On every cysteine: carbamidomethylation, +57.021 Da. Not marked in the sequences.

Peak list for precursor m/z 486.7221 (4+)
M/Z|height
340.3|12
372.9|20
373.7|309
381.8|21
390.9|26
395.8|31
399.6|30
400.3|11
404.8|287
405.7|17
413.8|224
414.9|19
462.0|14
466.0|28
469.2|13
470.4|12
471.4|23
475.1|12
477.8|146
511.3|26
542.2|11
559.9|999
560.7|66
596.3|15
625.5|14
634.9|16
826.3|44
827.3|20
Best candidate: YREM[Oxidation]TEPGGEKAESSEK (90%)
Theoretical neutral mass: 1942.8578 Da
Error: +0.7 ppm
Matched intensity: 77%
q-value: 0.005
Neutral mass: 1942.859 Da
Assignments: 373.7 is y_11 3+, 404.8 is b_6-H2O 2+, 413.8 is b_6 2+, 511.3 is y_10 2+, 559.9 is y_11 2+, 826.3 is b_6, 827.3 is b_6 M+1

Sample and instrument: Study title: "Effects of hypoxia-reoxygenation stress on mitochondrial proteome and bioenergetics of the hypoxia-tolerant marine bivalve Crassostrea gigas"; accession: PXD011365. Organism: Magallana gigas. Sample details: material: gill mitochondria; extract: phosphoprotein-enriched mitochondrial proteins. The proteins had been digested by trypsin. Fragments were measured at unit resolution, so match them within 0.5 m/z.